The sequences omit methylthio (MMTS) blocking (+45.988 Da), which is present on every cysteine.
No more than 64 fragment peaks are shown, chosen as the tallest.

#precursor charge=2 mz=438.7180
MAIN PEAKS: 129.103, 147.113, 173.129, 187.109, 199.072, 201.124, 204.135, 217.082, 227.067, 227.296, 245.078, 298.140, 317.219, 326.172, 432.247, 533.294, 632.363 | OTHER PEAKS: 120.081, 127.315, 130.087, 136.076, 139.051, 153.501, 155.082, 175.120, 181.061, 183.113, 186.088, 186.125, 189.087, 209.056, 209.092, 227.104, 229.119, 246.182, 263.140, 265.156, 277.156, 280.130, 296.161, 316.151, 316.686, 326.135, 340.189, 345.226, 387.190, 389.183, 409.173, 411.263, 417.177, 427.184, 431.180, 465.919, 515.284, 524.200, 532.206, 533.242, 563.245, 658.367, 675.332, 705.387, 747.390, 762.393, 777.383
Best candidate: EDVTDLGK
Match confidence: high
Modifications: none | Precursor error: -2.5 ppm | Share of listed intensity explained: 67% | Cleavages seen: 7 of 7 | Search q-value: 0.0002 | Precursor neutral mass: 875.421 Da | Residues whose order the peaks leave open: none
Identified fragments: 533.294 y5; 204.135 y2; 317.219 y3; 432.247 y4; 173.129 internal VT-CO; 129.103 y1-H2O; 632.363 y6; 227.067 b2-H2O; 147.113 y1; 245.078 b2; 201.124 internal VT; 217.082 a2; 187.109 y2-NH3; 747.390 y7; 130.087 y1-NH3; 186.125 y2-H2O; 427.184 b4-H2O; 326.135 b3-H2O; 316.686 y6++; 316.151 a3; 515.284 y5-H2O; 229.119 internal DL; 183.113 internal VT-H2O; 387.190 internal TDLG; 431.180 internal DVTD

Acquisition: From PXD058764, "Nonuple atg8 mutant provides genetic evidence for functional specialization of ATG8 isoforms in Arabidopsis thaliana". Source organism: Arabidopsis thaliana. The sample: strain: Col-0; material: seedlings, 7-day-old; extract: streptavidin pull-down of biotinylated proteins, on-bead trypsin digest. The digesting enzyme was trypsin. Spectra were recorded on Orbitrap Exploris 480 using HCD fragmentation.